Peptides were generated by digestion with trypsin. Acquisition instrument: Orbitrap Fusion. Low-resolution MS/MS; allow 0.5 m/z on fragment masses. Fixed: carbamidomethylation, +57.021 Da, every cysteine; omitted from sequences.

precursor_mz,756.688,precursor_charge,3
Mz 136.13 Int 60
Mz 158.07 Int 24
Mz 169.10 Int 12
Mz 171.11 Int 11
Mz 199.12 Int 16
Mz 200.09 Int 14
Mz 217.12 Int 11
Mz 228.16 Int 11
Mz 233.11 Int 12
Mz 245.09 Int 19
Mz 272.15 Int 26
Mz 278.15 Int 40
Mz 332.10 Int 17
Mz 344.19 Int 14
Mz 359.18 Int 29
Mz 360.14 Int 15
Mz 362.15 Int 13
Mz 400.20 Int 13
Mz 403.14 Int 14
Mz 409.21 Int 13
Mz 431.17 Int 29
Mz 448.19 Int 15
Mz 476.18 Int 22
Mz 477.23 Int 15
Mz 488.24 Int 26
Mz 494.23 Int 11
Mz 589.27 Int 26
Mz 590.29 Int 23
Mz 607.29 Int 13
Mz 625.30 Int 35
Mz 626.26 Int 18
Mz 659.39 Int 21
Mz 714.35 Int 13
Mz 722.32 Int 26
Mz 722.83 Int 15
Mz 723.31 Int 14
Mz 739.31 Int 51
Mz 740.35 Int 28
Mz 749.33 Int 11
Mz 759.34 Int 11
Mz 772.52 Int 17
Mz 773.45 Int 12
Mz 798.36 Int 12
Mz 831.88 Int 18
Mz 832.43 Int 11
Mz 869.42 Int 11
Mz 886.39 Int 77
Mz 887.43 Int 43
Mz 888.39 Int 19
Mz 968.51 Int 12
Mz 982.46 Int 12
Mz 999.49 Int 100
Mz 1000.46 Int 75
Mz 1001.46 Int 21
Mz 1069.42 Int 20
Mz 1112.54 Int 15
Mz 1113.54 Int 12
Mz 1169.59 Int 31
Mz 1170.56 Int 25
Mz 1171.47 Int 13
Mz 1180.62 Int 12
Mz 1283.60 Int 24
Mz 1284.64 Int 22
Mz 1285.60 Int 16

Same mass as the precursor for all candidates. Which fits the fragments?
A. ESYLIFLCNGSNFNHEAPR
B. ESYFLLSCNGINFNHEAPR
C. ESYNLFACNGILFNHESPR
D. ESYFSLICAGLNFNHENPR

It is C, ESYNLFACNGILFNHESPR.

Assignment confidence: confident
Annotated peaks: 999.49 [y8]; 886.39 [y7]; 1000.46 [y8 isotope]; 136.13 [Imm-Y]; 739.31 [y6]; 887.43 [y7 isotope]; 625.30 [y5]; 1169.59 [y10]; 359.18 [y3]; 740.35 [y6 isotope]; 589.27 [b5-H2O]; 488.24 [y4]; 272.15 [y2]; 1170.56 [y10 isotope]; 158.07 [y1-NH3]; 1283.60 [y11]; 476.18 [b4-H2O]; 1284.64 [y11 isotope]; 626.26 [y5 isotope]; 831.88 [y14 2+]; 199.12 [b2-H2O]; 722.83 [y12 2+]; 1112.54 [y9]; 607.29 [b5]; 362.15 [b3-H2O]; 1113.54 [y9 isotope]; 982.46 [y8-NH3]; 494.23 [b4]; 869.42 [y7-NH3]; 217.12 [b2]